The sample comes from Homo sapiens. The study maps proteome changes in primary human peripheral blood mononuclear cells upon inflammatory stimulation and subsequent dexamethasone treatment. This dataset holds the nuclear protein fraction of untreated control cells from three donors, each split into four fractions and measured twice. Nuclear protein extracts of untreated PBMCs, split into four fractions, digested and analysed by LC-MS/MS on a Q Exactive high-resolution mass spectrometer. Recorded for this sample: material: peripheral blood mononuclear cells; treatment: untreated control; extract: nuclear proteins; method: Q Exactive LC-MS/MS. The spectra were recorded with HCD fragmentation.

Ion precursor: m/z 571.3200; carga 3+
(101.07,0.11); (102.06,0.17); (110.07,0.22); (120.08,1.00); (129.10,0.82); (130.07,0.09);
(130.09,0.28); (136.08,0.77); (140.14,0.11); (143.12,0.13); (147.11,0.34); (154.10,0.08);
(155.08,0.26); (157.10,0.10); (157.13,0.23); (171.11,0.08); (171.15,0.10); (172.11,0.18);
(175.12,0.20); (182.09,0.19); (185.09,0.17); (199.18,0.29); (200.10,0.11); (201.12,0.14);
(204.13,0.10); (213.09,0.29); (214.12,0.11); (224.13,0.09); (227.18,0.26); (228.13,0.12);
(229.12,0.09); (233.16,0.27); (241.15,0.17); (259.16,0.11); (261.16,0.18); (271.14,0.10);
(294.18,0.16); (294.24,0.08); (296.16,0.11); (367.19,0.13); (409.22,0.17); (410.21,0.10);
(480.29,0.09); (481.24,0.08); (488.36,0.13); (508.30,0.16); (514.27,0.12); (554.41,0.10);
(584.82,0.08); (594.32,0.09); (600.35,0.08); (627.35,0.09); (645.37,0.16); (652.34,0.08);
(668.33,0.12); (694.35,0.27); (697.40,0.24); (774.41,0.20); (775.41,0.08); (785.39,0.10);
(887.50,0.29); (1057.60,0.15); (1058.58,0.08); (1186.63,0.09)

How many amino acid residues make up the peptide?
Number of residues: 16.

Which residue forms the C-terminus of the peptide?
The residue is lysine (K).

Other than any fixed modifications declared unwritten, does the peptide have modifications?
No, none.

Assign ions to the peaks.
- imm F, 120.08
- y1-H2O, 129.10
- y1, 147.11
- y7, 887.50
- y1-NH3, 130.09
- b8-H2O, 694.35
- imm H, 110.07
- y6, 774.41
- b2-H2O, 182.09
- a2, 172.11
- imm E, 102.06
- b5-H2O, 409.22
- y5, 645.37
- y2, 294.18
- y9, 1057.60
- LGG internal, 228.13
- b2, 200.10
- b3-NH3, 296.16
- GGV internal, 214.12
- a1, 101.07
- y3 2+, 204.13
- y10-H2O 2+, 584.82
- LEHT internal, 481.24

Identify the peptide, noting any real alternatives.
QALGGVEGILEHTLFK (99%)

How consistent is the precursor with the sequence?
With a calculated m/z of 571.3174, the error comes to +4.5 ppm.